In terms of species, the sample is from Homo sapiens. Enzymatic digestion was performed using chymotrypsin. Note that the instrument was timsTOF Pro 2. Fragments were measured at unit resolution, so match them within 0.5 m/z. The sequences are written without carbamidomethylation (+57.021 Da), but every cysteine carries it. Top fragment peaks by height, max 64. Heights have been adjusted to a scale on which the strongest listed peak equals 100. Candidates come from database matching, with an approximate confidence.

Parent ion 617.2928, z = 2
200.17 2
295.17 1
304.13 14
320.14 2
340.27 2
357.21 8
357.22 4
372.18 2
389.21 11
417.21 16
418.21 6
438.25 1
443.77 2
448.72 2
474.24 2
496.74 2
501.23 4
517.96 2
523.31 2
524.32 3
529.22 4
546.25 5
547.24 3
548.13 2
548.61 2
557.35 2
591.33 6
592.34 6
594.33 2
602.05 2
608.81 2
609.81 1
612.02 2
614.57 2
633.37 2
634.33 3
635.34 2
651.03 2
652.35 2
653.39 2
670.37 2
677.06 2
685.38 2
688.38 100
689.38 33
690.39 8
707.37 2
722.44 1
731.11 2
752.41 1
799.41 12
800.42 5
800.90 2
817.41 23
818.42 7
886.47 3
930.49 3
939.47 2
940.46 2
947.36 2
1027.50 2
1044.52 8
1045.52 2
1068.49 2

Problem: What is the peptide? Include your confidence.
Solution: [Acetyl]-M[Oxidation]NLEPPKAEF
Conf.: 99%
Could also be: none

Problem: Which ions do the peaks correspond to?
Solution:
* 688.38 = y6
* 689.38 = y6 isotope
* 817.41 = y7
* 417.21 = b3
* 304.13 = b2
* 799.41 = y7-H2O
* 389.21 = a3
* 1044.52 = y9
* 818.42 = y7 isotope
* 418.21 = b3 isotope
* 591.33 = y5
* 546.25 = b4
* 529.22 = b4-NH3
* 930.49 = y8
* 1045.52 = y9 isotope

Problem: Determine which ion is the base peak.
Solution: m/z 688.38 corresponds to y6, i.e. the last 6 residues (PPKAEF), charge 1+.